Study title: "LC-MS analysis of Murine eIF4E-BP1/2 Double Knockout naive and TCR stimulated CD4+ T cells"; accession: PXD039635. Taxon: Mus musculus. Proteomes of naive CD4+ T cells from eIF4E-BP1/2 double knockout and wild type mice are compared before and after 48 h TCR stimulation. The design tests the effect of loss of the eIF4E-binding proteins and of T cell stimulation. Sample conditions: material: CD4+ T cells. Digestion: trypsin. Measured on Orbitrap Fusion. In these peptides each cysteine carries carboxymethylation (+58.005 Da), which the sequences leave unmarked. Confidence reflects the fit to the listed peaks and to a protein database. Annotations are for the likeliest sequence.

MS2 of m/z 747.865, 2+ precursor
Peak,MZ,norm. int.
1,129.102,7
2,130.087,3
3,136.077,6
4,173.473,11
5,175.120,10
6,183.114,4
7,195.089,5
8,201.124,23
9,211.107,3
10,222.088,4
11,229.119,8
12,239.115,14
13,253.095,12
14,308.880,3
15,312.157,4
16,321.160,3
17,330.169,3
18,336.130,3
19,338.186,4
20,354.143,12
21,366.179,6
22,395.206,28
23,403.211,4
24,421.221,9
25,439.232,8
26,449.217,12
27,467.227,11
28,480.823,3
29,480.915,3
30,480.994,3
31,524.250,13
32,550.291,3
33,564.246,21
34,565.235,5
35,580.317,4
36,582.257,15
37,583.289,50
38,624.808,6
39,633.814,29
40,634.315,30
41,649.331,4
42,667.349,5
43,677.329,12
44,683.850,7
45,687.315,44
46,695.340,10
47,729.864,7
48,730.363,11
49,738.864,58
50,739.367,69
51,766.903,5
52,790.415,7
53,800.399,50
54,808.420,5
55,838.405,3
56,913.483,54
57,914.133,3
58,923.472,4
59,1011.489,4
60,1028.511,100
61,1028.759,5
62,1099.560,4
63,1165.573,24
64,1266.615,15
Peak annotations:
175.120,y1
338.186,y2
395.206,y3
524.250,y4
687.315,y5
800.399,y6
913.483,y7
1028.511,y8
1165.573,y9
583.289,y9 2+
1266.615,y10
633.814,y10 2+
229.119,b2
330.169,b3
467.227,b4
582.257,b5
695.340,b6
808.420,b7
321.160,y2-NH3
1011.489,y8-NH3
624.808,y10-H2O 2+
211.107,b2-H2O
312.157,b3-H2O
449.217,b4-H2O
564.246,b5-H2O
677.329,b6-H2O
790.415,b7-H2O
201.124,a2
439.232,a4
667.349,a6
738.864,prec-H2O 2+
239.115,int(TH)
253.095,int(HD)
336.130,int(THD-H2O)
354.143,int(THD)
366.179,int(HDL)
136.077,Y immonium
634.315,y10 2+ M+1
739.367,prec-H2O 2+ M+1
Suggested sequence: EVTHDLLYEGYR
Match confidence: almost certain
Mods: none; Calculated mass: 1493.7151 Da; Intensity explained: 86%; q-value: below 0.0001; From protein: Septin-1 (Septin1, P42209); Organism: Mus musculus; Precursor neutral mass: 1493.715 Da